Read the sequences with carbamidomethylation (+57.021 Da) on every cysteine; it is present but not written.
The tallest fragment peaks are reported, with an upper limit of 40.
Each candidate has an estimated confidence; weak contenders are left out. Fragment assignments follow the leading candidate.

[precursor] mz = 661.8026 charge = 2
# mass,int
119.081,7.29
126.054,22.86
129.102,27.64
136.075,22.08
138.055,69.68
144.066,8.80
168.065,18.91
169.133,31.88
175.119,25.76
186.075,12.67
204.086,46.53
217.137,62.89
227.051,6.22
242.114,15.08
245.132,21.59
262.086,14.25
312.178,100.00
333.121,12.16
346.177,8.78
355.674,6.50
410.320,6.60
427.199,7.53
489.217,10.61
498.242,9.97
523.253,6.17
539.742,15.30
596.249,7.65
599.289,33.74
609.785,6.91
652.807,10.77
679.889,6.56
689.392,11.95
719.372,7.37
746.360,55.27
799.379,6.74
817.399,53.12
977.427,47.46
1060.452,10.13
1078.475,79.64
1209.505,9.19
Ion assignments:
y1 +R 175.12
y2 +H 312.18
y3 +D 427.20
y4 +A 498.24
y5 +T 599.29
y6 +F 746.36
y7 +A 817.40
y8 +C 977.43
y8++ 489.22
y9 +T 1078.48
y9++ 539.74
y10 +M 1209.51
b2 +IM 245.13
b3 +T 346.18
y7-H2O 799.38
y9-H2O 1060.45
y10-H2O++ 596.25
a2 217.14
TC internal 262.09
TCA internal 333.12
Potential peptides: {"IMTCAFTADHR": 0.99}
Monoisotopic mass: 1321.5907 Da
Precursor mass error: -0.1 ppm
Bond coverage: 10 of 10
Protein: Dihydrolipoamide acetyltransferase component of pyruvate dehydrogenase complex (TGME49_319920, A0A125YJJ9)
Location: 630-640
Protein's organism: Toxoplasma gondii
Neutral mass: 1321.591 Da
Residues the ladder does not order: none

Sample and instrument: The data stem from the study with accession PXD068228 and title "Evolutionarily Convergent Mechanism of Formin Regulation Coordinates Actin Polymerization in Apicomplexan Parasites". organism=Toxoplasma gondii ME49. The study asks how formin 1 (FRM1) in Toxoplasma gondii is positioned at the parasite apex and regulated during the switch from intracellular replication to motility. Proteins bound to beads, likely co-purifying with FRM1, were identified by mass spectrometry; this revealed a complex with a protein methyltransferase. Sample conditions: strain: ME49; extract: in-gel tryptic digest. The proteins were cleaved with trypsin. What were the spectra measured on? Orbitrap Eclipse.